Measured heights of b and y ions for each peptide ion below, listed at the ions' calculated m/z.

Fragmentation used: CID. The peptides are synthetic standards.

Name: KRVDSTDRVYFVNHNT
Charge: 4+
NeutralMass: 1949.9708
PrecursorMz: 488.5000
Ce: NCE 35
mz_array: [684.357, 790.913, 610.823, 611.311, 726.847, 584.279, 250.153, 447.709, 407.551, 371.167, 632.807, 234.108, 575.294, 366.177, 683.331, 268.140, 731.347, 733.891, 285.203, 292.643, 529.291, 353.196, 499.299, 586.331, 422.207, 523.243, 293.669, 687.378, 527.611, 384.272, 784.360, 320.174, 556.266, 344.193, 802.405, 497.243, 894.410, 833.895, 243.109, 859.442, 192.640, 186.087, 196.115, 484.900, 485.210, 993.479, 143.105, 167.104, 1220.638, 916.464, 958.506, 1149.580]
intensity_array: [1000, 828, 621, 621, 608, 481, 446, 322, 227, 205, 202, 183, 176, 172, 167, 149, 145, 109, 107, 88, 74, 70, 66, 61, 61, 60, 57, 55, 53, 52, 38, 34, 31, 31, 21, 19, 17, 14, 13, 11, 10, 6, 6, 6, 6, 5, 5, 4, 4, 2, 1, 1]
assignment: ["b11^2", "b13^2", "b10^2", "b15^3", "y12^2", "y5", "b4^2", "y7^2", "b10^3", "y3", "y10^2", "y2", "y9^2", "y6^2", "y11^2", "b7^3", "y6", "b12^2", "b2", "y5^2", "b9^2", "b9^3", "b4", "b5", "y10^3", "y13^3", "b5^2", "b6", "b13^3", "b3", "y13^2", "b8^3", "y14^3", "b6^2", "b7", "y8^2", "y7", "y14^2", "y4^2", "b14^2", "b3^2", "y3^2", "b5^3", "y12^3", "y4", "y8", "b2^2", "b4^3", "b10", "b15^2", "b8", "y9"]

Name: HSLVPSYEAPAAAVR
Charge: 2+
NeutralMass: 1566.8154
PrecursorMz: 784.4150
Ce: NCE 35
mz_array: [1131.579, 437.251, 1230.648, 1343.732, 338.182, 655.389, 566.293, 584.352, 984.479, 913.441, 1430.764, 1393.711, 225.098, 1034.526, 947.495, 697.359, 615.828, 1294.643, 392.703, 1223.605, 621.336, 647.825, 715.886, 534.303, 612.306, 1152.568, 416.262, 274.187, 345.224, 672.370, 487.299, 1081.531, 474.251, 541.269, 457.224, 328.198, 517.767, 784.399, 784.431]
intensity_array: [1000, 260, 90, 72, 55, 45, 40, 25, 22, 21, 20, 18, 15, 13, 12, 9, 6, 5, 5, 4, 4, 4, 4, 4, 3, 3, 2, 2, 2, 2, 1, 1, 1, 1, 1, 1, 1, 1, 1]
assignment: ["y11", "b4", "y12", "y13", "b3", "y7", "y11^2", "y6", "b9", "b8", "y14", "b14", "b2", "y10", "y9", "b14^2", "y12^2", "b13", "b7^2", "b12", "b6", "b13^2", "y14^2", "b5", "b12^2", "b11", "y4", "y2", "y3", "y13^2", "y5", "b10", "y9^2", "b10^2", "b8^2", "y7^2", "y10^2", "b7", "y8"]

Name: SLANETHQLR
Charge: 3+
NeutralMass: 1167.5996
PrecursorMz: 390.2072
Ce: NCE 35
mz_array: [201.123, 449.230, 327.688, 541.291, 272.160, 416.262, 553.320, 515.246, 175.119, 277.164, 288.203, 654.368, 377.180, 441.209, 783.411, 392.209, 616.294, 208.634, 753.353, 144.605, 881.411]
intensity_array: [1000, 384, 208, 129, 98, 36, 36, 32, 30, 25, 20, 19, 18, 9, 8, 4, 3, 2, 1, 1, 1]
assignment: ["b2", "y7^2", "y5^2", "y9^2", "b3", "y3", "y4", "b5", "y1", "y4^2", "y2", "y5", "b7^2", "b8^2", "y6", "y6^2", "b6", "y3^2", "b7", "y2^2", "b8"]

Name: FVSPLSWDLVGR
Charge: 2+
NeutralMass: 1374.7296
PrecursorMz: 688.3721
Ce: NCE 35
mz_array: [565.304, 1129.600, 1042.568, 521.788, 745.399, 631.345, 559.320, 334.176, 247.144, 832.431, 544.313, 932.451, 444.293, 817.424, 1144.604, 1045.535, 945.515, 232.140, 473.261, 373.203, 331.209, 1201.625, 431.229, 1228.668]
intensity_array: [1000, 519, 360, 302, 215, 163, 151, 138, 130, 105, 94, 76, 75, 53, 46, 43, 36, 34, 32, 31, 30, 27, 26, 12]
assignment: ["y10^2", "y10", "y9", "y9^2", "y6", "b6", "y5", "b3", "b2", "y7", "b5", "b8", "y4", "b7", "b10", "b9", "y8", "y2", "y8^2", "y6^2", "y3", "b11", "b4", "y11"]

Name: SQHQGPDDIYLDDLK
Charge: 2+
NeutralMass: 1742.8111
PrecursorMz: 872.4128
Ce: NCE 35
mz_array: [764.868, 1263.610, 1206.589, 1484.629, 766.398, 994.509, 481.215, 978.428, 1369.602, 750.317, 1141.491, 879.482, 1254.575, 603.335, 538.237, 490.251, 375.224, 353.157, 865.344, 260.197, 742.818, 1391.669, 1597.713, 799.360, 1528.728, 696.338, 828.897, 1109.536, 685.305, 635.290, 571.249, 632.309, 627.791, 489.717, 440.245, 555.272, 433.175]
intensity_array: [1000, 613, 201, 189, 159, 157, 148, 116, 105, 95, 85, 79, 76, 74, 70, 65, 60, 55, 55, 50, 47, 44, 39, 31, 26, 22, 20, 14, 10, 10, 6, 5, 4, 3, 2, 2, 1]
assignment: ["y13^2", "y11", "y10", "b13", "y6", "y8", "b4", "b9", "b12", "b7", "b10", "y7", "b11", "y5", "b5", "y4", "y3", "b3", "b8", "y2", "b13^2", "y12", "b14", "b14^2", "y13", "y12^2", "y14^2", "y9", "b12^2", "b6", "b10^2", "y11^2", "b11^2", "b9^2", "y7^2", "y9^2", "b8^2"]

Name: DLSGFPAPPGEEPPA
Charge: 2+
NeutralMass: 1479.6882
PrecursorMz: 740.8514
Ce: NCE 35
mz_array: [793.373, 688.330, 1197.542, 284.160, 961.463, 696.320, 520.240, 1068.500, 785.383, 1294.595, 599.267, 413.203, 864.410, 617.293, 373.172, 939.457, 1108.531, 882.436, 542.246, 1165.552, 316.150, 229.118, 1252.584, 1365.668]
intensity_array: [1000, 744, 726, 332, 189, 187, 168, 120, 58, 54, 28, 28, 27, 21, 16, 16, 15, 15, 11, 2, 1, 1, 1, 1]
assignment: ["y8", "b7", "b12", "y3", "y10", "y7", "b5", "b11", "b8", "b13", "y6", "y4", "y9", "b6", "b4", "b10", "y11", "b9", "y5", "y12", "b3", "b2", "y13", "y14"]

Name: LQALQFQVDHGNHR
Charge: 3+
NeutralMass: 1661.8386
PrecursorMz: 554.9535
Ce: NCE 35
mz_array: [711.355, 675.837, 242.125, 242.150, 619.295, 619.320, 775.385, 313.187, 620.301, 483.242, 426.221, 426.271, 417.702, 744.871, 735.328, 310.654, 834.397, 175.119, 701.398, 962.455, 590.809, 481.731, 368.168, 312.178, 829.457, 1043.552, 928.525, 1109.524]
intensity_array: [1000, 161, 93, 93, 73, 73, 64, 41, 40, 31, 25, 25, 21, 20, 20, 15, 15, 12, 11, 10, 10, 10, 10, 6, 6, 4, 2, 1]
assignment: ["y12^2", "y11^2", "y4^2", "b2", "y10^2", "b11^2", "y13^2", "b3", "y5", "y4", "y3", "b4", "y7^2", "b13^2", "y6", "y5^2", "y7", "y1", "b6", "y8", "b10^2", "y8^2", "y6^2", "y2", "b7", "b9", "b8", "y9"]

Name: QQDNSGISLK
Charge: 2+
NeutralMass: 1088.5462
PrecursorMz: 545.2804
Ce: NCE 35
mz_array: [347.229, 517.334, 604.366, 833.436, 718.409, 260.197, 460.313, 257.124, 417.222, 943.448, 743.332, 486.194, 481.251, 961.495, 372.151, 830.364, 573.226]
intensity_array: [1000, 399, 337, 326, 129, 91, 86, 41, 25, 21, 19, 19, 13, 13, 9, 7, 6]
assignment: ["y3", "y5", "y6", "y8", "y7", "y2", "y4", "b2", "y8^2", "b9", "b7", "b4", "y9^2", "y9", "b3", "b8", "b5"]

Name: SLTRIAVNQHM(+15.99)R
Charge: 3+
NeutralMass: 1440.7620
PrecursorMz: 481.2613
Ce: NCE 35
mz_array: [621.330, 459.213, 642.393, 741.462, 587.272, 322.154, 701.315, 351.161, 428.256, 436.214, 855.505, 634.332, 560.815, 458.272, 571.356, 201.123, 230.110, 175.119, 400.695, 371.235, 983.563, 294.140, 286.182, 492.285, 302.171, 800.383, 984.504, 871.420, 321.700]
intensity_array: [1000, 546, 322, 316, 245, 237, 212, 179, 154, 153, 151, 147, 126, 124, 109, 107, 86, 82, 79, 77, 76, 62, 56, 50, 36, 36, 20, 17, 17]
assignment: ["y10^2", "y3", "b6", "b7", "y4", "y2", "y5", "y5^2", "b8^2", "y7^2", "b8", "b11^2", "b10^2", "b4", "b5", "b2", "y3^2", "y1", "y6^2", "b7^2", "b9", "y4^2", "b5^2", "b9^2", "b3", "y6", "y8", "y7", "b6^2"]

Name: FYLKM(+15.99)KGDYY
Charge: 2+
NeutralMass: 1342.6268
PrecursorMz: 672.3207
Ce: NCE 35
mz_array: [581.784, 311.139, 517.193, 517.255, 1033.502, 920.418, 999.497, 792.323, 345.145, 598.786, 500.252, 827.448, 424.223, 645.288, 699.353, 552.318, 884.470, 460.713, 1162.560, 323.148, 1196.566, 460.171, 414.228, 350.180]
intensity_array: [1000, 781, 772, 772, 561, 557, 554, 450, 429, 346, 286, 183, 176, 160, 83, 75, 72, 59, 51, 17, 14, 10, 9, 4]
assignment: ["b9^2", "b2", "y4", "y8^2", "y8", "y7", "b8", "y6", "y2", "y9^2", "b8^2", "b6", "b3", "y5", "b5", "b4", "b7", "y7^2", "b9", "y5^2", "y9", "y3", "b6^2", "b5^2"]

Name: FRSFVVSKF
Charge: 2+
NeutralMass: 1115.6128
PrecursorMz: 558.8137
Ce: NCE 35
mz_array: [736.414, 823.446, 485.279, 476.274, 637.346, 381.213, 951.541, 294.181, 480.282, 538.277, 166.086, 412.227, 304.177, 813.451, 579.350, 391.209, 726.419, 407.229, 368.711, 969.552]
intensity_array: [1000, 701, 320, 261, 210, 156, 137, 119, 115, 49, 42, 32, 23, 23, 17, 17, 13, 4, 4, 4]
assignment: ["b6", "b7", "y8^2", "b8^2", "b5", "y3", "b8", "y2", "y4", "b4", "y1", "b7^2", "b2", "y7", "y5", "b3", "y6", "y7^2", "b6^2", "y8"]